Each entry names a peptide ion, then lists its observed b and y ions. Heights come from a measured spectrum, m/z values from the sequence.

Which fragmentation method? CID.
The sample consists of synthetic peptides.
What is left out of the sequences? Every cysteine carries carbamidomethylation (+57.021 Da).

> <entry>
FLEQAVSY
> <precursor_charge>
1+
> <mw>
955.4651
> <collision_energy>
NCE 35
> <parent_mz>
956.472
390.202 6.00% <b(3)+>
518.261 10.00% <b(4)+>
567.277 4.00% <y(5)+>
589.298 25.00% <b(5)+>
688.366 100.00% <b(6)+>
696.320 5.00% <y(6)+>
775.398 45.00% <b(7)+>
809.404 3.00% <y(7)+>
END

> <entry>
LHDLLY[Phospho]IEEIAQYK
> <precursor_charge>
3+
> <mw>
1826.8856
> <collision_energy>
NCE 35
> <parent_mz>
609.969
240.134 2.00% <b(4)++>
251.150 2.00% <b(2)+>
255.140 2.00% <y(4)++>
296.676 3.00% <b(5)++>
310.176 18.99% <y(2)+>
311.682 7.00% <y(5)++>
366.177 2.00% <b(3)+>
376.203 4.00% <y(6)++>
418.191 8.00% <b(6)++>
438.235 17.00% <y(3)+>
440.724 8.00% <y(7)++>
474.733 21.00% <b(7)++>
479.261 4.00% <b(4)+>
497.266 28.00% <y(8)++>
509.272 62.99% <y(4)+>
539.254 40.99% <b(8)++>
592.345 100.00% <b(5)+>
603.776 23.00% <b(9)++>
618.781 8.00% <y(9)++>
622.356 29.00% <y(5)+>
660.318 39.99% <b(10)++>
675.323 1.00% <y(10)++>
695.836 33.01% <b(11)++>
731.865 7.00% <y(11)++>
751.398 22.00% <y(6)+>
759.866 25.00% <b(12)++>
789.379 4.00% <y(12)++>
835.375 30.00% <b(6)+>
841.397 18.01% <b(13)++>
857.908 3.00% <y(13)++>
880.441 13.00% <y(7)+>
948.459 11.00% <b(7)+>
993.525 8.00% <y(8)+>
1077.502 7.00% <b(8)+>
1206.544 9.00% <b(9)+>
END

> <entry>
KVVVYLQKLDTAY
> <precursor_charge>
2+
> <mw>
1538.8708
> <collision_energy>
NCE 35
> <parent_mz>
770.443
228.171 1.02% <b(2)+>
253.118 3.06% <y(2)+>
327.239 12.24% <b(3)+>
354.166 4.08% <y(3)+>
415.760 1.02% <b(7)++>
426.307 31.64% <b(4)+>
469.193 2.04% <y(4)+>
476.261 1.02% <y(8)++>
536.350 5.10% <b(9)++>
557.793 4.08% <y(9)++>
582.277 7.14% <y(5)+>
589.371 38.77% <b(5)+>
593.863 17.35% <b(10)++>
607.327 2.04% <y(10)++>
644.387 21.42% <b(11)++>
679.906 100.00% <b(12)++>
702.455 39.79% <b(6)+>
706.395 6.12% <y(12)++>
710.372 26.54% <y(6)+>
830.513 34.69% <b(7)+>
838.430 23.47% <y(7)+>
951.515 32.64% <y(8)+>
958.608 12.24% <b(8)+>
1071.693 23.47% <b(9)+>
1114.578 45.92% <y(9)+>
1186.719 24.49% <b(10)+>
1213.646 26.54% <y(10)+>
1287.767 2.04% <b(11)+>
1312.715 29.59% <y(11)+>
1411.783 10.21% <y(12)+>
END

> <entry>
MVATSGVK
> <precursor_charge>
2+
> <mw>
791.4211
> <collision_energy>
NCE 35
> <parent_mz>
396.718
231.116 35.01% <b(2)+>
302.153 4.00% <b(3)+>
303.203 1.00% <y(3)+>
390.235 5.00% <y(4)+>
491.282 8.00% <y(5)+>
562.320 100.00% <y(6)+>
646.323 2.00% <b(7)+>
661.388 13.00% <y(7)+>
END

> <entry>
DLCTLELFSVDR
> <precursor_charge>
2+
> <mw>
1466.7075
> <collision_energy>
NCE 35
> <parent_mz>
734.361
290.146 18.99% <y(2)+>
389.149 25.00% <b(3)+>
476.246 100.00% <y(4)+>
490.197 11.00% <b(4)+>
540.290 3.00% <y(9)++>
603.281 31.01% <b(5)+>
620.306 50.00% <y(10)++>
623.315 83.01% <y(5)+>
676.848 8.00% <y(11)++>
845.407 42.99% <b(7)+>
865.441 72.02% <y(7)+>
978.525 32.01% <y(8)+>
992.476 70.02% <b(8)+>
1079.508 56.98% <b(9)+>
1178.576 9.00% <b(10)+>
1293.603 3.00% <b(11)+>
END

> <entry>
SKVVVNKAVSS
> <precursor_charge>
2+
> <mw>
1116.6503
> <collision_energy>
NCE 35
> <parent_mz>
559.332
193.082 12.50% <y(2)+>
216.134 37.50% <b(2)+>
315.203 37.50% <b(3)+>
378.242 8.33% <b(7)++>
414.271 54.15% <b(4)+>
463.295 83.35% <b(9)++>
491.282 16.66% <y(5)+>
506.811 45.83% <b(10)++>
513.340 45.83% <b(5)+>
515.816 37.50% <y(10)++>
605.325 41.67% <y(6)+>
627.382 4.17% <b(6)+>
704.394 62.50% <y(7)+>
755.477 8.33% <b(7)+>
803.462 83.35% <y(8)+>
826.515 20.84% <b(8)+>
902.531 100.00% <y(9)+>
925.583 70.85% <b(9)+>
END

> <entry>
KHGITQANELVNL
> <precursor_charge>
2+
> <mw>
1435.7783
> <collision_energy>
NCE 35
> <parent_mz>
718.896
246.145 11.00% <y(2)+>
266.161 4.00% <b(2)+>
345.213 6.00% <y(3)+>
425.730 2.00% <b(8)++>
436.267 8.00% <b(4)+>
458.297 4.00% <y(4)+>
490.251 7.00% <b(9)++>
537.314 8.00% <b(5)+>
546.793 45.00% <b(10)++>
587.340 17.00% <y(5)+>
596.328 100.00% <b(11)++>
653.349 81.98% <b(12)++>
654.849 6.00% <y(12)++>
665.373 9.00% <b(6)+>
701.383 37.01% <y(6)+>
736.410 8.00% <b(7)+>
772.420 2.00% <y(7)+>
850.453 7.00% <b(8)+>
900.479 2.00% <y(8)+>
979.496 14.00% <b(9)+>
1001.526 7.00% <y(9)+>
1092.580 29.00% <b(10)+>
1171.632 6.00% <y(11)+>
1191.648 58.98% <b(11)+>
END

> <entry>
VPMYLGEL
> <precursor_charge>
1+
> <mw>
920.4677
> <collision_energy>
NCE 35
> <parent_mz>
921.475
328.169 2.00% <b(3)+>
431.250 2.00% <y(4)+>
491.232 16.00% <b(4)+>
594.313 15.00% <y(5)+>
604.316 34.01% <b(5)+>
661.338 15.00% <b(6)+>
725.354 3.00% <y(6)+>
790.380 100.00% <b(7)+>
822.407 18.01% <y(7)+>
END

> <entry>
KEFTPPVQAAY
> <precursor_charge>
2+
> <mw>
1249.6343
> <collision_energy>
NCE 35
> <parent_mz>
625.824
182.081 2.00% <y(1)+>
253.118 6.00% <y(2)+>
258.145 1.00% <b(2)+>
324.155 3.00% <y(3)+>
405.213 4.00% <b(3)+>
452.214 10.00% <y(4)+>
499.769 17.00% <b(9)++>
506.261 54.98% <b(4)+>
535.287 100.00% <b(10)++>
551.282 3.00% <y(5)+>
603.314 9.00% <b(5)+>
648.335 4.00% <y(6)+>
700.366 1.00% <b(6)+>
745.388 56.01% <y(7)+>
799.435 17.00% <b(7)+>
846.436 7.00% <y(8)+>
927.493 11.00% <b(8)+>
993.504 1.00% <y(9)+>
998.531 13.00% <b(9)+>
1069.568 13.00% <b(10)+>
1122.547 7.00% <y(10)+>
END

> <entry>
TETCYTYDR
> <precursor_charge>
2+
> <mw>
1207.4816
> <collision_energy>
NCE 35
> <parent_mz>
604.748
175.119 4.00% <y(1)+>
231.098 23.00% <b(2)+>
290.146 5.00% <y(2)+>
332.145 7.00% <b(3)+>
359.164 1.00% <y(5)++>
439.179 3.00% <y(6)++>
453.209 18.01% <y(3)+>
489.703 64.01% <y(7)++>
492.176 7.00% <b(4)+>
554.257 31.01% <y(4)+>
655.239 5.00% <b(5)+>
717.320 37.01% <y(5)+>
756.287 4.00% <b(6)+>
877.351 25.00% <y(6)+>
919.350 2.00% <b(7)+>
978.399 100.00% <y(7)+>
1034.377 4.00% <b(8)+>
END

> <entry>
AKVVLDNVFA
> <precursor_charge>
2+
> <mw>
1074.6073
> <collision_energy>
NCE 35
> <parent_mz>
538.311
200.139 4.00% <b(2)+>
237.123 30.00% <y(2)+>
299.208 4.00% <b(3)+>
336.192 3.00% <y(3)+>
398.276 30.00% <b(4)+>
420.253 10.00% <b(8)++>
450.235 12.00% <y(4)+>
493.787 100.00% <b(9)++>
502.792 3.00% <y(9)++>
511.360 37.01% <b(5)+>
565.262 16.00% <y(5)+>
626.387 24.00% <b(6)+>
678.346 29.00% <y(6)+>
740.430 6.00% <b(7)+>
777.414 6.00% <y(7)+>
839.499 89.01% <b(8)+>
876.483 5.00% <y(8)+>
986.567 9.00% <b(9)+>
END

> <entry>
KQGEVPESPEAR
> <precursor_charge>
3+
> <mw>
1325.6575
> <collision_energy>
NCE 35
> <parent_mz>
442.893
236.629 28.00% <y(4)++>
246.156 4.00% <y(2)+>
257.161 3.00% <b(2)+>
271.650 2.00% <b(5)++>
280.145 25.00% <y(5)++>
314.182 3.00% <b(3)+>
320.177 9.00% <b(6)++>
375.199 7.00% <y(3)+>
384.698 100.00% <b(7)++>
393.193 75.00% <y(7)++>
428.214 36.01% <b(8)++>
443.225 2.00% <b(4)+>
472.251 35.01% <y(4)+>
541.262 6.00% <b(10)++>
542.293 77.98% <b(5)+>
559.283 23.00% <y(5)+>
599.789 1.00% <y(11)++>
688.326 5.00% <y(6)+>
768.389 13.00% <b(7)+>
785.379 3.00% <y(7)+>
855.421 8.00% <b(8)+>
END

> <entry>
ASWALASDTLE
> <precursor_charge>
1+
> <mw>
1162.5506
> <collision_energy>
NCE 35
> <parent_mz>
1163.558
529.277 5.88% <b(5)+>
600.314 14.71% <b(6)+>
635.288 5.88% <y(6)+>
687.346 5.88% <b(7)+>
748.372 7.35% <y(7)+>
802.373 11.77% <b(8)+>
819.409 4.41% <y(8)+>
903.421 60.30% <b(9)+>
1005.489 5.88% <y(9)+>
1016.505 100.00% <b(10)+>
END

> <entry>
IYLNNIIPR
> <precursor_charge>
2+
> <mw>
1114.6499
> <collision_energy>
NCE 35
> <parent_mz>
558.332
175.119 6.00% <y(1)+>
249.674 4.00% <y(4)++>
272.172 100.00% <y(2)+>
277.155 40.99% <b(2)+>
363.716 2.00% <y(6)++>
385.256 74.02% <y(3)+>
390.239 11.00% <b(3)+>
420.259 14.00% <y(7)++>
498.340 17.00% <y(4)+>
501.790 17.00% <y(8)++>
504.282 7.00% <b(4)+>
612.383 17.00% <y(5)+>
618.325 9.00% <b(5)+>
726.426 37.01% <y(6)+>
731.409 27.00% <b(6)+>
839.510 83.98% <y(7)+>
844.493 37.01% <b(7)+>
941.545 3.00% <b(8)+>
1002.573 5.00% <y(8)+>
END